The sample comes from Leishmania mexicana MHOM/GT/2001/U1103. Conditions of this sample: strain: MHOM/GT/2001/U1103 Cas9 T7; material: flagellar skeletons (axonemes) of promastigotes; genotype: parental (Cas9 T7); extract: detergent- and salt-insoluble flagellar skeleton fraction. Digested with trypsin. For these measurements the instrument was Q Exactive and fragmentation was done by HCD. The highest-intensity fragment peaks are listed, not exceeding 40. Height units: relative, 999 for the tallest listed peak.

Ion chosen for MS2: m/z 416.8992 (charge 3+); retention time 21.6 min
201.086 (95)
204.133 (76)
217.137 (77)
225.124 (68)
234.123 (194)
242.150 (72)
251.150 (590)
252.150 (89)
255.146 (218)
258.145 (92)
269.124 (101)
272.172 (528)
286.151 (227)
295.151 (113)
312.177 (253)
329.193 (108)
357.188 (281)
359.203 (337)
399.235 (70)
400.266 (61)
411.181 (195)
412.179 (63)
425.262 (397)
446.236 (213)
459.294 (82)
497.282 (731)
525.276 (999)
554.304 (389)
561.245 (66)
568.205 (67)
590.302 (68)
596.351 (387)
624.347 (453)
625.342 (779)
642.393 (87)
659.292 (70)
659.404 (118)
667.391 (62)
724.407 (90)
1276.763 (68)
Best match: ERAPAVAELHR
Estimated confidence: 99%
Other possibilities: none found
Mods: none
Theoretical neutral mass: 1247.6735 Da
Mass error: +1.8 ppm
Cleavages seen: 7 of 10
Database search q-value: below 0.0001
Organism: Leishmania mexicana
Stretches of unproven order: E1-R2, P4-A5, H10-R11
Annotated peaks: 525.28 = b5, 625.34 = y5, 497.28 = a5, 251.15 = internal LH, 624.35 = b6, 425.26 = y3, 554.30 = y4, 596.35 = a6, 357.19 = b3, 312.18 = y2, 286.15 = b2, 295.15 = y2-NH3, 329.19 = a3, 269.12 = b2-NH3, 201.09 = internal AE, 724.41 = y6, 242.15 = internal AVA